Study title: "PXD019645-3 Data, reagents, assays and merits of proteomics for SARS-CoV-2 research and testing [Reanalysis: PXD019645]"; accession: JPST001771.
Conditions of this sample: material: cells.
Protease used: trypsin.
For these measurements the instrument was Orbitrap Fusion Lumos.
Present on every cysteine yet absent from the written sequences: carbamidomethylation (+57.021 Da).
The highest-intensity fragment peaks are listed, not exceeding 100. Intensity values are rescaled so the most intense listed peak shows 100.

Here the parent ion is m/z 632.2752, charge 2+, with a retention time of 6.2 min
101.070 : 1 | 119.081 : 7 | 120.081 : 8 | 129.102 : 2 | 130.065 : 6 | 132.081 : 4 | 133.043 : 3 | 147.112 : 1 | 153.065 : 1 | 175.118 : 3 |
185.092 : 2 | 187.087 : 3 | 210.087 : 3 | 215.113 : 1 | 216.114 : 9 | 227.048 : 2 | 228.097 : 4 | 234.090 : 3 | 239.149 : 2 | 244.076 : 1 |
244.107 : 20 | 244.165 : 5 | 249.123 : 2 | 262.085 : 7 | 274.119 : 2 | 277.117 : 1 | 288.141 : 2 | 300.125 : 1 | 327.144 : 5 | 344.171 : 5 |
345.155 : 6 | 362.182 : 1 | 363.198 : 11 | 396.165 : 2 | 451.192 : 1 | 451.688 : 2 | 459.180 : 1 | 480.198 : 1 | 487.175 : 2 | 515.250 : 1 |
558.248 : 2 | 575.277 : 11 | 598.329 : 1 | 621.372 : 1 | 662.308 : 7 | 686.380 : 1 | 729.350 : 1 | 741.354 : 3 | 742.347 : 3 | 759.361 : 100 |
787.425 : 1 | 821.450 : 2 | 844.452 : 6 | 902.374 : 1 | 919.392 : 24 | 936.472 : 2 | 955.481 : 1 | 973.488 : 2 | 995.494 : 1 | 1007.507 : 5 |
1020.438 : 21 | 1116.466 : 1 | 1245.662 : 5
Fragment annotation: 759.361: y7; 919.392: y8; 1020.438: y9; 244.107: b2; 575.277: y5; 363.198: y3; 216.114: a2; 662.308: y6; 262.085: int. TC; 345.155: b3; 327.144: b3-H2O; 133.043: immonium C(cam); 175.118: y1; 234.090: int. TC-CO; 741.354: y7-H2O; 487.175: b4-H2O; 558.248: y5-NH3; 451.688: y8-NH3 2+; 185.092: int. PS; 288.141: y5 2+; 451.192: y8-H2O 2+; 244.076: int. TC-H2O
Likeliest peptide: GWTCPSPDSTR
Certainty: 0.99
Modifications: only the fixed ones
Theoretical neutral mass: 1262.5350 Da
Error: +0.7 ppm
Bonds covered: 7 of 10
Residues whose order the peaks leave open: G1-W2, P7-D8, S9-T10